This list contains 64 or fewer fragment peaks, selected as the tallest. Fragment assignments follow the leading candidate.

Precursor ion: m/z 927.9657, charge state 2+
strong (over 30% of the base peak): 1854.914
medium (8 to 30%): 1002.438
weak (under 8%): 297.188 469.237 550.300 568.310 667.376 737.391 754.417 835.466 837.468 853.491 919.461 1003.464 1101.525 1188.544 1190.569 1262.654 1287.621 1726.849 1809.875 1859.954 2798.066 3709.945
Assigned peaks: y10+ 1002.438 | y11+ 1101.525 | y12+ 1188.544 | y13+ 1287.621 | y18+ 1726.849 | b5+ 469.237 | b6+ 568.310 | b7+ 667.376 | b8+ 754.417 | b9+ 853.491 | b6-H2O+ 550.300 | b9-H2O+ 835.466 | a3+ 297.188 | prec-NH3++ 919.461 | prec+ 1854.914
Hits:
- [Carbamidomethyl]-APVGSVVSVPSHSSASSDK, 35%
Neutral mass: 1853.917 Da

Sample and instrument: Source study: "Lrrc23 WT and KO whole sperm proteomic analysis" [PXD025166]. Species: Mus musculus. Conditions of this sample: material: sperm; genotype: wild type; extract: urea lysate, trypsin digest. Digestion protease: trypsin. MS instrument: timsTOF Pro.